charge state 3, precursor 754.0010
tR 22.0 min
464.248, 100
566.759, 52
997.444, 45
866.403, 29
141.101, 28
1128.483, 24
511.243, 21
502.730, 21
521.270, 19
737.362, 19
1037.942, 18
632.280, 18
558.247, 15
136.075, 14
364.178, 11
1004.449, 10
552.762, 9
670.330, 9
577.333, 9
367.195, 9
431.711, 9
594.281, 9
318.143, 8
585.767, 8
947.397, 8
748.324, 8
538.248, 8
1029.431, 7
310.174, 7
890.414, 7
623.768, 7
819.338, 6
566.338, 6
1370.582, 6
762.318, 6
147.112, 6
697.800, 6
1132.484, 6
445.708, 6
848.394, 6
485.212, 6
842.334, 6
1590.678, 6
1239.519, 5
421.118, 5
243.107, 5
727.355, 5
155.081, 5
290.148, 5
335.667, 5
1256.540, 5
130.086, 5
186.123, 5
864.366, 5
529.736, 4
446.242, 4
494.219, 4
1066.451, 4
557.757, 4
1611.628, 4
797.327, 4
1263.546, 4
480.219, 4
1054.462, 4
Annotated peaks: 147.112 is y1 +K; 310.174 is y2 +Y; 367.195 is y3 +G; 464.248 is y4 +P; 577.333 is y5 +L; 737.362 is y6 +C[Carbamidomethyl]; 866.403 is y7 +E; 997.444 is y8 +M; 1128.483 is y9 +M; 1256.540 is y10 +Q; 1370.582 is y11 +N; 1590.678 is y13 +GY; 864.366 is y14++ +H; 1037.942 is y17++ +PSY; 186.123 is b1 +[Carbamidomethyl]-K; 670.330 is b5; 335.667 is b5++; 727.355 is b6 +G; 364.178 is b6++; 890.414 is b7 +Y; 445.708 is b7++; 1004.449 is b8 +N; 502.730 is b8++; 566.759 is b9++ +Q; 1263.546 is b10 +M; 632.280 is b10++; 697.800 is b11++ +M; 762.318 is b12++ +E; 842.334 is b13++ +C[Carbamidomethyl]; 947.397 is b15++ +LP; 130.086 is y1-NH3; 848.394 is y7-H2O; 1239.519 is y10-NH3; 1029.431 is y17-NH3++; 494.219 is b8-NH3++; 557.757 is b9-H2O++; 558.247 is b9-NH3++; 623.768 is b10-NH3++; 748.324 is precursor-NH3+++; 155.081 is int. PG; 243.107 is int. NQ; 318.143 is int. PGY; 421.118 is int. MEC[Carbamidomethyl]; 485.212 is int. PSYH; 136.075 is imm. Y
Best candidate: [Carbamidomethyl]-KPSYHGYNQMMEC[Carbamidomethyl]LPGYK
Confidence in the match: 0.75
Alternatives: K[Carbamidomethyl]PSYHGYNQMMEC[Carbamidomethyl]LPGYK (confidence 0.15)
The doubt is over which residue is modified.
Taxon: Homo sapiens; Neutral mass: 2258.981 Da

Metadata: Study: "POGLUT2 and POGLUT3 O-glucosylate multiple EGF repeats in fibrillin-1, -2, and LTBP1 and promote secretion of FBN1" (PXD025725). The sample derives from Homo sapiens. Sample conditions: strain: HEK293T; material: recombinant protein purified from conditioned medium; genotype: wild type; protein: LTBP1. The sample was digested using trypsin. Run on Q Exactive, fragmented with HCD.